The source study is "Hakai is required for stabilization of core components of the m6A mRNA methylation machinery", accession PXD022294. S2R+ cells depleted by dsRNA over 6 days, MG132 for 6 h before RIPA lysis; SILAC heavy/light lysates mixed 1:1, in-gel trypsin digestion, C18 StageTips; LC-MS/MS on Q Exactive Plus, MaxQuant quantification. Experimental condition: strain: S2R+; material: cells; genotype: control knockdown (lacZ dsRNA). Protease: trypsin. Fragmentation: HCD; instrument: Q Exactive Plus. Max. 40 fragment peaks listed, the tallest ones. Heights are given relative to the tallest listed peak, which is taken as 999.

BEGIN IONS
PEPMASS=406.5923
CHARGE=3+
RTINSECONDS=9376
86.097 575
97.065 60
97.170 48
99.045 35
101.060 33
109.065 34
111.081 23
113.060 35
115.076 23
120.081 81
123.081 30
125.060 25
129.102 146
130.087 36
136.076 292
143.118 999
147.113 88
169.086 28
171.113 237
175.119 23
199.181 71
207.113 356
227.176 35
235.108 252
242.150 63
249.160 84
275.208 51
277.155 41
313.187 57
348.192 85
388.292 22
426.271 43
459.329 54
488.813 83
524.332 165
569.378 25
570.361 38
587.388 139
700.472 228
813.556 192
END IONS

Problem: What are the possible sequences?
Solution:
* GIAYLIQALKK (0.99)

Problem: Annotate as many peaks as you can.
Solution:
immonium L/I: 86.10
y1-H2O: 129.10
y1-NH3: 130.09
immonium Y: 136.08
a2: 143.12
y1: 147.11
b2: 171.11
LI-CO internal: 199.18
AY-CO internal: 207.11
LI internal: 227.18
AY internal: 235.11
b3: 242.15
YL-CO internal: 249.16
y2: 275.21
YL internal: 277.16
IQA internal: 313.19
IAY internal: 348.19
y3: 388.29
LIQA internal: 426.27
y4: 459.33
y8²⁺: 488.81
y9²⁺: 524.33
y5-NH3: 570.36
y5: 587.39
y6: 700.47
y7: 813.56